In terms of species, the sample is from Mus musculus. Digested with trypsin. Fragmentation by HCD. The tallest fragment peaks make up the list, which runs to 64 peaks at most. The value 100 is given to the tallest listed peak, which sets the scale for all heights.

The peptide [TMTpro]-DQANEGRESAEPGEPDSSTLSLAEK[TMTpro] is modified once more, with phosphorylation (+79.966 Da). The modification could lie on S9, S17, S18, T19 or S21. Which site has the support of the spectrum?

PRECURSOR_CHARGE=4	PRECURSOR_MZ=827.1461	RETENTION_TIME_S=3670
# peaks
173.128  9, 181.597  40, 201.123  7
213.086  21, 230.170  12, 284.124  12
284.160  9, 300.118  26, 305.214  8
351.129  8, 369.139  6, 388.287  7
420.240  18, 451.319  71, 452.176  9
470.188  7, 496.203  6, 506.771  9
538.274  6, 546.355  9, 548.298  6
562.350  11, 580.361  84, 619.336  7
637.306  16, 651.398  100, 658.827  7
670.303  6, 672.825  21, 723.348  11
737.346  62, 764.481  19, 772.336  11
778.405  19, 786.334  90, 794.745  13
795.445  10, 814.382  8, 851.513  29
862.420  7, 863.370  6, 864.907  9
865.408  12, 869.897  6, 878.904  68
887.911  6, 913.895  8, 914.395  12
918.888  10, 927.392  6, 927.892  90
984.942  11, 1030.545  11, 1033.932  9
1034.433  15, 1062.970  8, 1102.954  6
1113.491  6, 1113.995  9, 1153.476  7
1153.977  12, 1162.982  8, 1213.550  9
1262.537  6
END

S9 carries the modification: [TMTpro]-DQANEGRES[Phospho]AEPGEPDSSTLSLAEK[TMTpro]. The ions b(11) 2+ at 786.334, b(14) 2+ at 927.892 and b(16) 2+ at 1033.932 fit S9 and not S17. The ion evidence from b(11) 2+ at 786.334, b(14) 2+ at 927.892 and b(16) 2+ at 1033.932 matches a modified S9 and not a modification on S18. Putting the modification on S9 matches b(11) 2+ at 786.334, b(14) 2+ at 927.892 and b(16) 2+ at 1033.932; putting it on T19 does not.

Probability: 99%
Peak assignments:
651.398	y(3)
927.892	b(14) 2+
786.334	b(11) 2+
580.361	y(2)
451.319	y(1)
878.904	b(14)-H3PO4 2+
737.346	b(11)-H3PO4 2+
851.513	y(5)
300.118	int. PDS
672.825	b(10)-H3PO4 2+
213.086	int. PD
764.481	y(4)
420.240	b(1)
637.306	b(9)-H3PO4 2+
1034.433	b(16) 2+ isotope
284.124	int. EPG
562.350	y(2)-H2O
984.942	b(16)-H3PO4 2+
918.888	b(14)-H2O 2+
1033.932	b(16) 2+
173.128	int. LS-CO
1162.982	b(19)-NH3 2+
814.382	b(13)-H3PO4 2+
305.214	cleaved tag
862.420	b(5)
619.336	b(3)
201.123	int. LS
548.298	b(2)
1262.537	b(21)-H2O 2+
538.274	b(7) 2+
496.203	int. PGEPD
863.370	b(13) 2+